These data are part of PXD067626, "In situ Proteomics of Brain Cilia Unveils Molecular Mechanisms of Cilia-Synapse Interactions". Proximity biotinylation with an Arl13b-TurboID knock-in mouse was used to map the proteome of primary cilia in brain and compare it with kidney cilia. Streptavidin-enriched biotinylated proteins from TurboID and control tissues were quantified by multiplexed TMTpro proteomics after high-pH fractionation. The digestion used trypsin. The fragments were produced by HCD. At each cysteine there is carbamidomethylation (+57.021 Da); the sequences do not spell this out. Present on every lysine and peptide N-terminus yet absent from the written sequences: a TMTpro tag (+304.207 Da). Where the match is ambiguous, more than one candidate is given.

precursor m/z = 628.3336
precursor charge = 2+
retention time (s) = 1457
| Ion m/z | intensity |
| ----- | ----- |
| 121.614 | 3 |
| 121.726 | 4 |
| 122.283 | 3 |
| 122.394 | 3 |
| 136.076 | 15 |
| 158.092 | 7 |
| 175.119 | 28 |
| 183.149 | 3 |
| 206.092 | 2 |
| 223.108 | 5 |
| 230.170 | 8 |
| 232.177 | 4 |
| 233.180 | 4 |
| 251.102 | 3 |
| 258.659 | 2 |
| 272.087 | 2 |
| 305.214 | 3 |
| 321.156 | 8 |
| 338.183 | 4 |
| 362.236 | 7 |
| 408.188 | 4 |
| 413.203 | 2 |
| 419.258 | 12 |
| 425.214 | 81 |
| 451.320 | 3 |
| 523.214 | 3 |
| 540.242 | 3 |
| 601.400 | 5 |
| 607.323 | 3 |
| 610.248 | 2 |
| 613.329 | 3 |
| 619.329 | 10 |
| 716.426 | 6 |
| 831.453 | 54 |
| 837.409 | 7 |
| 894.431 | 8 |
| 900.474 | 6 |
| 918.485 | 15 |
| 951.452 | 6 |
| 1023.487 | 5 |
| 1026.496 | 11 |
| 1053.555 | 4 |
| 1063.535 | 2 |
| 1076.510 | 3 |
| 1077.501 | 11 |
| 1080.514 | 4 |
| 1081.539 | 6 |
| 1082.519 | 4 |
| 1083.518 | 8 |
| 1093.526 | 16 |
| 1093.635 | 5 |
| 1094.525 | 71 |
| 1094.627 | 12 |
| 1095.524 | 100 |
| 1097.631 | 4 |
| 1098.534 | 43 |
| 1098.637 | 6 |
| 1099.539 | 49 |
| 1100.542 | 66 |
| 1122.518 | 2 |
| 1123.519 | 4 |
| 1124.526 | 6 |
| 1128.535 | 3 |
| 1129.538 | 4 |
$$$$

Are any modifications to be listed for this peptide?
None.

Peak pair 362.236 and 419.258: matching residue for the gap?
Spacing 57.022 -> glycine (G), residue mass 57.021.

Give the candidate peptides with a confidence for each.
GGPLSDSYR - confident

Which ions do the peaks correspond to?
425.214,y3+
831.453,b6+
175.119,y1+
918.485,b7+
136.076,Imm-Y
419.258,b2+
619.329,precursor-H2O++
894.431,y8+
321.156,y2-NH3+
158.092,y1-NH3+
837.409,y7+
362.236,b1+
1081.539,b8+
716.426,b5+
900.474,b7-H2O+
338.183,y2+
1053.555,a8+
408.188,y3-NH3+
540.242,y4+
305.214,whole tag
523.214,y4-NH3+
610.248,y5-NH3+
413.203,int PLSD
1063.535,b8-H2O+

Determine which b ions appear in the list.
b1, b2, b5, b6, b7 and b8.

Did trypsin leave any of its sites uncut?
No site was missed.

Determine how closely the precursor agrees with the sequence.
The theoretical m/z is 628.3337, which gives an error of -0.2 ppm.

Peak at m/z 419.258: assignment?
m/z 419.258 is assigned as b2+, that is, the first 2 residues (GG), charge 1+.